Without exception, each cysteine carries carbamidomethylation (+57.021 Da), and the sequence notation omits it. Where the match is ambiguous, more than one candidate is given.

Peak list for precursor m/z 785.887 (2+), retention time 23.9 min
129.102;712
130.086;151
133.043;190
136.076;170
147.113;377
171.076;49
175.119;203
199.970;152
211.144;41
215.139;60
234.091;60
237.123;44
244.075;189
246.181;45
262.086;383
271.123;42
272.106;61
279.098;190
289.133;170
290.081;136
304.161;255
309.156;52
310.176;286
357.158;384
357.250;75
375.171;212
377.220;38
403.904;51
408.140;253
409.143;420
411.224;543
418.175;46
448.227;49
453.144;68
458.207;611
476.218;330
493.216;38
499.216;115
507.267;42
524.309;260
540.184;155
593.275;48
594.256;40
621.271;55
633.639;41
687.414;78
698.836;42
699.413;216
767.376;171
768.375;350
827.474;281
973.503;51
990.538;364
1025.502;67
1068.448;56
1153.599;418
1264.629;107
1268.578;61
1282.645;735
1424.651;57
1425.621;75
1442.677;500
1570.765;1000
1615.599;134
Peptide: KCEYYQGREPIK
Confidence: 99%
Runners-up: nothing close
Chemical formula: C69H107N19O21S
Calculated mass: 1569.7610 Da
Explained intensity: 46%
Bond coverage: 8 of 11
Precursor neutral mass: 1569.759 Da
Peak labels: 147.11 y1, 357.25 y3, 699.41 y6, 827.47 y7, 990.54 y8, 1153.60 y9, 1282.65 y10, 1442.68 y11, 289.13 b2, 418.18 b3, 1424.65 b11, 129.10 y1-H2O, 130.09 y1-NH3, 973.50 y8-NH3, 1264.63 y10-H2O, 271.12 b2-H2O, 272.11 b2-NH3, 1570.77 precursor, 453.14 int CEY, 133.04 imm. C(cam), 136.08 imm. Y

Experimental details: The biological source of the sample is Schistosoma mansoni. The proteins had been digested by trypsin.